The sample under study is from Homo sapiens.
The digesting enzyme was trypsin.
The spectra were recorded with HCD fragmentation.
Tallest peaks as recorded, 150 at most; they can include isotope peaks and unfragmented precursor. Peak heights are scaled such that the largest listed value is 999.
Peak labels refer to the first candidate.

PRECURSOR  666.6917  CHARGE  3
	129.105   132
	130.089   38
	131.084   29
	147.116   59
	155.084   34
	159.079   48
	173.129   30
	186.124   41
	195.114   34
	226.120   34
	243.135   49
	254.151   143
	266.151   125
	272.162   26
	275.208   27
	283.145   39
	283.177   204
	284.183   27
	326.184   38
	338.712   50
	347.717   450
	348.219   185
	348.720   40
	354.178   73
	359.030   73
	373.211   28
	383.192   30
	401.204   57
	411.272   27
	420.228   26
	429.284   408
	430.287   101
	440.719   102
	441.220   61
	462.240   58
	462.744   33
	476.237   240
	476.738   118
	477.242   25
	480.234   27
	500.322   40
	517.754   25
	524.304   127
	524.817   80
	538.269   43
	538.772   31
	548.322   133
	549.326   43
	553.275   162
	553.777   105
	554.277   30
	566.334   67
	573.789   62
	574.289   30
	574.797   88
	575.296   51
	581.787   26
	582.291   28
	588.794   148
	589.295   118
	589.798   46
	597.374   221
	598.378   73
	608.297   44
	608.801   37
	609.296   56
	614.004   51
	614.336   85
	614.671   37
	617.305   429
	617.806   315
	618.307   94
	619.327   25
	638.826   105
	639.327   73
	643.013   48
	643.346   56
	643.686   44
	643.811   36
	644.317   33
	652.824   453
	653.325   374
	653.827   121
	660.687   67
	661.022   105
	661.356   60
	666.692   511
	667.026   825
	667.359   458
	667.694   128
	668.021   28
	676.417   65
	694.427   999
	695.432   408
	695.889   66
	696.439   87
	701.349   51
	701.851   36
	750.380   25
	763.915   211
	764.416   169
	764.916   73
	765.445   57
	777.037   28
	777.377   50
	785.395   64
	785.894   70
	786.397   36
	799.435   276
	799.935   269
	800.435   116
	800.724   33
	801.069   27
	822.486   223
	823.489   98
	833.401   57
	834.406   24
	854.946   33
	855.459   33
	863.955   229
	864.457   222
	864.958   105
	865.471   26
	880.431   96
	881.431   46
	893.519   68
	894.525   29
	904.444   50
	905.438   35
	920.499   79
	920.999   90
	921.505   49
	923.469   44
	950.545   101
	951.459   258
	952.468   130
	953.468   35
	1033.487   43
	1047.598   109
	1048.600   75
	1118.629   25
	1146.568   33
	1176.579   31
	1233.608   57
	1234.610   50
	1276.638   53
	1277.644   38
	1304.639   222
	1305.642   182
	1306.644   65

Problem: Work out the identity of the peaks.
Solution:
y1	147.116
y2	275.208
y4	429.284
y5	500.322
y6	597.374
y7	694.427
y7(2+)	347.717
y9	822.486
y10	893.519
y11	950.545
y12	1047.598
y12(2+)	524.304
y13	1118.629
y16(2+)	763.915
y17(2+)	799.435
y18(2+)	863.955
y19(2+)	920.499
y19(3+)	614.004
y20(3+)	643.013
b2	159.079
b3	272.162
b4	401.204
b6	609.296
b8	880.431
b8(2+)	440.719
b9	951.459
b9(2+)	476.237
b11(2+)	553.275
b12	1176.579
b12(2+)	588.794
b13	1233.608
b13(2+)	617.305
b14	1304.639
b14(2+)	652.824
b15(2+)	701.349
b17(2+)	785.395
y1-NH3	130.089
y4-H2O	411.272
y18-H2O(2+)	854.946
b3-H2O	254.151
b4-H2O	383.192
b13-H2O(2+)	608.297
a2	131.084
a4	373.211
a9	923.469
a14	1276.638
precursor-H2O(3+)	660.687
precursor-NH3(3+)	661.022
precursor(3+)	666.692
int(GK)	186.124
int(PP)	195.114
int(APG)	226.120
int(LE)	243.135
int(APP)	266.151
int(PGK)	283.177
int(PGAGA)	354.178
int(PPAPG)	420.228
int(AHRD)	480.234
int(PPAPGK)	548.322
int(PGK) M+1	284.183
y7(2+) M+1	348.219
y7(2+) M+2	348.720
y4 M+1	430.287
b8(2+) M+1	441.220
b9(2+) M+1	476.738
b9(2+) M+2	477.242
int(PPAPGK) M+1	549.326
b11(2+) M+1	553.777
b11(2+) M+2	554.277
b12(2+) M+1	589.295
b12(2+) M+2	589.798
y6 M+1	598.378
b13-H2O(2+) M+1	608.801
y19(3+) M+1	614.336
y19(3+) M+2	614.671
b13(2+) M+1	617.806
b13(2+) M+2	618.307
y20(3+) M+1	643.346
y20(3+) M+2	643.686
b14(2+) M+1	653.325
b14(2+) M+2	653.827
precursor-NH3(3+) M+1	661.356
precursor(3+) M+1	667.026
precursor(3+) M+2	667.359
precursor(3+) M+3	667.694
y7 M+1	695.432
y7 M+2	696.439
b15(2+) M+1	701.851
y16(2+) M+1	764.416
y16(2+) M+2	764.916
b17(2+) M+1	785.894
b17(2+) M+2	786.397
y17(2+) M+1	799.935
y17(2+) M+2	800.435
y9 M+1	823.489
y18(2+) M+1	864.457
y18(2+) M+2	864.958
b8 M+1	881.431
y10 M+1	894.525
y19(2+) M+1	920.999
y19(2+) M+2	921.505
b9 M+1	952.468
b9 M+2	953.468
y12 M+1	1048.600
b13 M+1	1234.610
a14 M+1	1277.644
b14 M+1	1305.642
b14 M+2	1306.644

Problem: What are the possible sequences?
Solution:
1. ASLEAHRDAPGAGAPPAPGKK [almost certain]